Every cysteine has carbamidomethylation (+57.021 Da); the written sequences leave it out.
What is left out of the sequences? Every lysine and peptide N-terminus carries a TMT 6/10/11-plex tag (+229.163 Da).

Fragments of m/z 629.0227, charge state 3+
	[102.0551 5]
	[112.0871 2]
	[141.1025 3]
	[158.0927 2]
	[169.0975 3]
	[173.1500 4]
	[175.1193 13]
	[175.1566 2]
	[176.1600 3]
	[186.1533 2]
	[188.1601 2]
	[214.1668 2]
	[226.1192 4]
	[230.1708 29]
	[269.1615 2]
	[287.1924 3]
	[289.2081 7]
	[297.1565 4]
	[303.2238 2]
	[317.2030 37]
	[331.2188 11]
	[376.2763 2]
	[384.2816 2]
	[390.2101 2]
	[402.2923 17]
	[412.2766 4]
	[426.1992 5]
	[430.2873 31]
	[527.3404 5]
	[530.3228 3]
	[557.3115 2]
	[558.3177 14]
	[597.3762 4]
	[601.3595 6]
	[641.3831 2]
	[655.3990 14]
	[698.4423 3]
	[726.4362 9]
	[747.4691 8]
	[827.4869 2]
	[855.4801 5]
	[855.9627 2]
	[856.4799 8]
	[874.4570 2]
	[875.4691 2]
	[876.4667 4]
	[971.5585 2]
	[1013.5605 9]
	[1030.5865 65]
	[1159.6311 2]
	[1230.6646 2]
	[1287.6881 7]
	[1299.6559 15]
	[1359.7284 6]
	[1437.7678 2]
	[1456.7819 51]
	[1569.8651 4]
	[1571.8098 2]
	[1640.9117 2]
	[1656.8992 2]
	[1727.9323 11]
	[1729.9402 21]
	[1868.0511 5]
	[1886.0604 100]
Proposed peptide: SIPAGAEPGEKGSAR
P(correct): 0.99
PTMs: only the fixed ones
Formula: C75[13C]8H139N21[15N]2O26
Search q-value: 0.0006
Protein's organism: Homo sapiens
Measured neutral mass: 1884.046 Da
Peak annotations:
| m/z | ion |
|---|---|
| 175.1193 | y1 |
| 390.2101 | y4 |
| 747.4691 | y5 |
| 1030.5865 | y8 |
| 1159.6311 | y9 |
| 1230.6646 | y10 |
| 1287.6881 | y11 |
| 317.2030 | b1 |
| 430.2873 | b2 |
| 527.3404 | b3 |
| 655.3990 | b5 |
| 726.4362 | b6 |
| 855.4801 | b7 |
| 158.0927 | y1-NH3 |
| 1013.5605 | y8-NH3 |
| 1437.7678 | y13-H2O |
| 412.2766 | b2-H2O |
| 289.2081 | a1 |
| 402.2923 | a2 |
| 698.4423 | a6 |
| 827.4869 | a7 |
| 226.1192 | internal-PAG |
| 297.1565 | internal-PAGA |
| 426.1992 | internal-PAGAE |
| 641.3831 | internal-PGEK |
| 102.0551 | E immonium |
| 112.0871 | R-NH3 immonium |
| 230.1708 | cleaved tag |

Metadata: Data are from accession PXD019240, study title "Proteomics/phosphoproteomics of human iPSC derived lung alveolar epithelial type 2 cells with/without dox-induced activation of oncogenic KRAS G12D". The sample was prepared from Homo sapiens. Conditions of this sample: strain: iPSC line with NKX2-1 GFP and SFTPC tdTomato reporters; material: iPSC-derived alveolar epithelial type 2 cells; genotype: doxycycline-inducible KRAS G12D in AAVS1; extract: whole proteome; tmt mix: doxycycline vs vehicle. Peptides were generated by digestion with trypsin. Spectra from Q Exactive HF-X. Fragment m/z values are singly charged equivalents where a charge could be assigned, and as recorded otherwise.